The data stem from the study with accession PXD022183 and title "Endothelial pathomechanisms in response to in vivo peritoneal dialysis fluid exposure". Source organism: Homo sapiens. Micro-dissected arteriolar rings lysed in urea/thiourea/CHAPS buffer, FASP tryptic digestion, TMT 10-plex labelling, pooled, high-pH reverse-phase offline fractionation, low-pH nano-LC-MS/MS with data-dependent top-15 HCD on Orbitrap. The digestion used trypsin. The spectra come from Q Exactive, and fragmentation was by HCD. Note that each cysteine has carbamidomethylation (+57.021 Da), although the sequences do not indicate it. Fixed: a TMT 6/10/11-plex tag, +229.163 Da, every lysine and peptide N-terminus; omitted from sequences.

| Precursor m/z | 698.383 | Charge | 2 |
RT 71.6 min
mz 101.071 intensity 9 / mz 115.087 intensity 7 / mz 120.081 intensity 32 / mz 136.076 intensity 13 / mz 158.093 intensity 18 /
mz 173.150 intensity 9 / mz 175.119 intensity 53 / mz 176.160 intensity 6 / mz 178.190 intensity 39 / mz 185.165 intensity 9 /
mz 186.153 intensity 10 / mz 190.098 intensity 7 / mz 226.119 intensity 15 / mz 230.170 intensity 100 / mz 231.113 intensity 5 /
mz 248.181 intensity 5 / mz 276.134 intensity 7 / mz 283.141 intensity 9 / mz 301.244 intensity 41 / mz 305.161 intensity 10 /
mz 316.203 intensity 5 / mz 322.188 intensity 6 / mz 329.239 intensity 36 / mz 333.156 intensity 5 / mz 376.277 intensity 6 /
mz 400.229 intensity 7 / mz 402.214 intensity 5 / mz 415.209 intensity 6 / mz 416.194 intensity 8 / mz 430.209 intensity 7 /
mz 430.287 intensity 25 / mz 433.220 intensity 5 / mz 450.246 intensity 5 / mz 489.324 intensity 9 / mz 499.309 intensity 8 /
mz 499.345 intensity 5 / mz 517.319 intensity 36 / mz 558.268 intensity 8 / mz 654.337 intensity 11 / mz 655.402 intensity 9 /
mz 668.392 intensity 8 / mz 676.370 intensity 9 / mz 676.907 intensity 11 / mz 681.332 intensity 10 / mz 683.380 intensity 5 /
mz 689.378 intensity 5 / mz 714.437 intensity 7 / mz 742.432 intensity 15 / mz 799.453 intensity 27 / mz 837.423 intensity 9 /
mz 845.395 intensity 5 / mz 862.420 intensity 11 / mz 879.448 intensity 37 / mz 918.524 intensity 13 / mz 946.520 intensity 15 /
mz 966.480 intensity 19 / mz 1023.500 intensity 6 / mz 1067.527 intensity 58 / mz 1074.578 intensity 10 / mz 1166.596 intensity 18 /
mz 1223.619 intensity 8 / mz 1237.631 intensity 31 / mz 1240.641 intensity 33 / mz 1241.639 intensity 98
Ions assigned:
m/z 101.07: imm(Q)
m/z 120.08: imm(F)
m/z 158.09: y1-NH3+
m/z 175.12: y1+
m/z 226.12: internal-PQ
m/z 230.17: intact tag
m/z 276.13: internal-FQ
m/z 283.14: internal-PQG
m/z 301.24: a1+
m/z 305.16: y2-NH3+
m/z 322.19: y2+
m/z 329.24: b1+
m/z 333.16: internal-QGF
m/z 430.21: internal-PQGF
m/z 430.29: b2+
m/z 433.22: y3-NH3+
m/z 450.25: y3+
m/z 489.32: a3+
m/z 499.31: b3-H2O+
m/z 517.32: b3+
m/z 558.27: internal-PQGFQ
m/z 654.34: y5+
m/z 689.38: precursor-H2O++
m/z 714.44: a5+
m/z 742.43: b5+
m/z 799.45: b6+
m/z 862.42: y7-NH3+
m/z 879.45: y7+
m/z 918.52: a7+
m/z 946.52: b7+
m/z 966.48: y8+
m/z 1067.53: y9+
m/z 1074.58: b8+
Rank 1: VTSPQGFQFR, probability 99%
Modifications: only the fixed ones
Calculated monoisotopic mass: 1394.7509 Da
Bonds covered: 8 of 9
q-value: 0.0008
From protein: Basement membrane-specific heparan sulfate proteoglycan core protein (HSPG2, P98160)
Observed mass: 1394.751 Da
Peptide ends: one end was not made by the enzyme